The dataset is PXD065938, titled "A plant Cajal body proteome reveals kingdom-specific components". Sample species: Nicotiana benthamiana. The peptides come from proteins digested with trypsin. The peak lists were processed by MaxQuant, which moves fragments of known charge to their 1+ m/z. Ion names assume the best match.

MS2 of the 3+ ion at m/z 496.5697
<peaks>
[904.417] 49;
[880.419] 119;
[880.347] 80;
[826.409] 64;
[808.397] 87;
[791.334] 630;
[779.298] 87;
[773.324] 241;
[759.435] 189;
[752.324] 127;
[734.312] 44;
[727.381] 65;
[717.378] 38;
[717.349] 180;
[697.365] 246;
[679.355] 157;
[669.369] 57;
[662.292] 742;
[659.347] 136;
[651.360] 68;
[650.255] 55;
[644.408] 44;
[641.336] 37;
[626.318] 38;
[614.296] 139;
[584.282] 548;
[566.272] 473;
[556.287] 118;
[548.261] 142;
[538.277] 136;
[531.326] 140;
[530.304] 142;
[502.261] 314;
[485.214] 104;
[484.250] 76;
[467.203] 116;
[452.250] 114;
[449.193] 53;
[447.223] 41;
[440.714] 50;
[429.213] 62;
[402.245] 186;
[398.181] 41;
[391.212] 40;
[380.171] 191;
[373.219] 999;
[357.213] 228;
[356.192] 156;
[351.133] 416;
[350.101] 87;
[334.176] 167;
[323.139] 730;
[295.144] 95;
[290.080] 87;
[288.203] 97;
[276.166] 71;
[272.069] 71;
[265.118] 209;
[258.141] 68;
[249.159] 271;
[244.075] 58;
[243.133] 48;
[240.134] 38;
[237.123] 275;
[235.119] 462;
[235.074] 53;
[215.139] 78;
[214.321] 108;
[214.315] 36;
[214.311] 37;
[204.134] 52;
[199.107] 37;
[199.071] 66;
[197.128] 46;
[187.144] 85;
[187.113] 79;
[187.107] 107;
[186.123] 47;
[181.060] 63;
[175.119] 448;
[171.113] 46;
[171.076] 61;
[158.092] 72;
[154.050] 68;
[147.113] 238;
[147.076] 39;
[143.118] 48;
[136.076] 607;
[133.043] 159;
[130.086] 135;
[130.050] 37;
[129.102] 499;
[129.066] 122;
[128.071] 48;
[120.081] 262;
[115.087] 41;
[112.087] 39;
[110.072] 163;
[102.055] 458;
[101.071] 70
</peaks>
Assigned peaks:
* 175.12 = y1+
* 276.17 = y2+
* 373.22 = y3+
* 187.11 = y3++
* 502.26 = y4+
* 662.29 = y5+
* 791.33 = y6+
* 904.42 = y7+
* 235.12 = b2+
* 398.18 = b3+
* 485.21 = b4+
* 584.28 = b5+
* 697.37 = b6+
* 826.41 = b7+
* 158.09 = y1-NH3+
* 356.19 = y3-NH3+
* 484.25 = y4-H2O+
* 323.14 = y5-NH3++
* 773.32 = y6-H2O+
* 380.17 = b3-H2O+
* 467.20 = b4-H2O+
* 566.27 = b5-H2O+
* 679.36 = b6-H2O+
* 808.40 = b7-H2O+
* 556.29 = a5+
* 669.37 = a6+
* 171.11 = internal PT-CO
* 187.11 = internal SV
* 199.11 = internal PT
* 215.14 = internal IE-CO
* 243.13 = internal IE
* 272.07 = internal EC(cam)-H2O
* 290.08 = internal EC(cam)
* 447.22 = internal PYSV
* 102.06 = imm E
* 110.07 = imm H
* 112.09 = imm R-NH3
* 133.04 = imm C(cam)
* 136.08 = imm Y
Matches:
  HPYSVIEC(cam)EPTR 0.99
Error: -0.1 ppm
Source protein: Basic leucine zipper and W2 domain-containing protein 2-like (LOC104210335, A0A1U7UMX2)
Protein positions: 89-100
Order taken from the database: H1-P2